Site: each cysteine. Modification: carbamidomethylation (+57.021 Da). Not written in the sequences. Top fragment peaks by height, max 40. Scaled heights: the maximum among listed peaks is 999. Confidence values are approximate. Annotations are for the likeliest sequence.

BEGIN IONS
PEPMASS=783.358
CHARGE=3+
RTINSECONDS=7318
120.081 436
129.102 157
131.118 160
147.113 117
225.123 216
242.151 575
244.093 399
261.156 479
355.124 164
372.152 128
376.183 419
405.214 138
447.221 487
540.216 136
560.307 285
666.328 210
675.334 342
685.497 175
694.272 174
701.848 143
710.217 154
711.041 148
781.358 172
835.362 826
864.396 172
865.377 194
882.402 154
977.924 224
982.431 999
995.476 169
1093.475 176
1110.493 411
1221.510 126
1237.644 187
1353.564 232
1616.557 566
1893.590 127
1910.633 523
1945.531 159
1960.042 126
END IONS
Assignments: 147.113 y1 +K | 261.156 y2 +N | 376.183 y3 +D | 447.221 y4 +A | 560.307 y5 +L | 675.334 y6 +D | 835.362 y7 +C | 982.431 y8 +F | 1353.564 y11 +DQQ | 242.151 b2 +LQ | 405.214 b3 +Y | 666.328 b5 +NF | 781.358 b6 +D | 882.402 b7 +T | 995.476 b8 +I | 129.102 y1-H2O | 1221.510 y10-NH3 | 225.123 b2-NH3 | 864.396 b7-H2O | 865.377 b7-NH3 | 1093.475 b9-NH3 | 244.093 int(DQ) | 372.152 int(DQQ) | 120.081 imm. F
Likeliest peptide: LQYNFDTIDQQFCDLADNK (secure)
PTMs: only the fixed ones
Calculated mass: 2347.0427 Da
Cleavages seen: 14 of 18
Protein's organism: Homo sapiens
Order not fixed by the main ion series: L1-Q2, N4-F5, D9-Q11

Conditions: organism=Homo sapiens. Conditions of this sample: strain: Kit225; material: T-cells; silac mix: unstimulated (light), IL-2 5 min (medium), IL-15 5 min (heavy); method: triple SILAC, Q Exactive; extract: phosphotyrosine immunoprecipitation, TiO2 phosphopeptide enrichment. Proteins were subjected to digestion with trypsin. The experiment used HCD for fragmentation.